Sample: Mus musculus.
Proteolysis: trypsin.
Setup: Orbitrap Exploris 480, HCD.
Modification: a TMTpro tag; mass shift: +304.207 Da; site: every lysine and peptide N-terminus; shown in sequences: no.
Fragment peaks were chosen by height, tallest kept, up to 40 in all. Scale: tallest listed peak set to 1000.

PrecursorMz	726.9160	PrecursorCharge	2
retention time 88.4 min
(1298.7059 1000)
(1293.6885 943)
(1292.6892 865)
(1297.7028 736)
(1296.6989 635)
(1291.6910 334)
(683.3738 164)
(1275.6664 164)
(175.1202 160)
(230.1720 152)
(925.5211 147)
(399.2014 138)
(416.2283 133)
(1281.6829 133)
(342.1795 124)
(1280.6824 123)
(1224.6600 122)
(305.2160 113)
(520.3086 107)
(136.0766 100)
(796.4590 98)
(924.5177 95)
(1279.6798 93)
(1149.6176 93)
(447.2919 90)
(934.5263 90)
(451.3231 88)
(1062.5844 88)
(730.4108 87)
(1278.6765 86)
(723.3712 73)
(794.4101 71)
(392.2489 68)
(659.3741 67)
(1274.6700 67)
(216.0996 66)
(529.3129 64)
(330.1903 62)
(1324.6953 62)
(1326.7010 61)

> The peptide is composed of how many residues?
10 residues long.

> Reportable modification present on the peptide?
None.

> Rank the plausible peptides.
SQYLQLGPSR
Match confidence: 0.99
Other candidates: nothing close

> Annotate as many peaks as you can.
136.0766 = immonium Y, 175.1202 = y1, 305.2160 = cleaved tag, 342.1795 = y3-NH3, 392.2489 = b1, 399.2014 = y4-NH3, 416.2283 = y4, 520.3086 = b2, 529.3129 = y5, 683.3738 = b3, 796.4590 = b4, 924.5177 = b5